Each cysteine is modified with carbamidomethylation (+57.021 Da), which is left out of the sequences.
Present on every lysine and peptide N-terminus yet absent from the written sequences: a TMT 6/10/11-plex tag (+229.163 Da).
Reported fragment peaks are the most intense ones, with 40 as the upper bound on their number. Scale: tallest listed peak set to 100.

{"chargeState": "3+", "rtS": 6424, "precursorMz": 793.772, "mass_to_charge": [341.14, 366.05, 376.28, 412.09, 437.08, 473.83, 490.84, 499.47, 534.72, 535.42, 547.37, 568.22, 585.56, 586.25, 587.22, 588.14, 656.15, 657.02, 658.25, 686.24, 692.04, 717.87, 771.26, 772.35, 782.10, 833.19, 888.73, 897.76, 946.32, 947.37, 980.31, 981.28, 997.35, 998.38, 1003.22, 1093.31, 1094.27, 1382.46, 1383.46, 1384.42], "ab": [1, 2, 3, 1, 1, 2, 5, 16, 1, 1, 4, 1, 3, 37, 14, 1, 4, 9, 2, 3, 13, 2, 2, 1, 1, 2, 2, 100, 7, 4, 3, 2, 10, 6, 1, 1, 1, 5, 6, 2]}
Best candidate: EDLVFIFW[Dioxidation]APENAPLK (highly likely, 90%)
PTMs: dioxidation on W8
Calculated mass: 2378.2928 Da
Intensity explained: 78%
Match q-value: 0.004
Source protein: Cofilin-1 (Cfl1, P18760)
Protein positions: 97-112
Taxon: Mus musculus
Peak labels: y1 376.28, y7++ 499.47, y3 586.25, b8++ 656.15, y4 657.02, b4 686.24, b9++ 692.04, b13++ 897.76, b6 946.32, b6 iso1 947.37, y7-NH3 980.31, y7-NH3 iso1 981.28, y7 997.35, y7 iso1 998.38, b9 1382.46

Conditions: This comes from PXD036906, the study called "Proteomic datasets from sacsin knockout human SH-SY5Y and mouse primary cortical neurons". The sample under study is from Mus musculus. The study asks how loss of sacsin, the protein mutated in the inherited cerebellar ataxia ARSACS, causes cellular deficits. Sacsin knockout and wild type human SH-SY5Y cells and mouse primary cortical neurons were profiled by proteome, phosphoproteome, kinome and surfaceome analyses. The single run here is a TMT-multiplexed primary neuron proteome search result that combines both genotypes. The protease used was trypsin. Fragmented by CID. Fragments were measured at unit resolution, so match them within 0.5 m/z.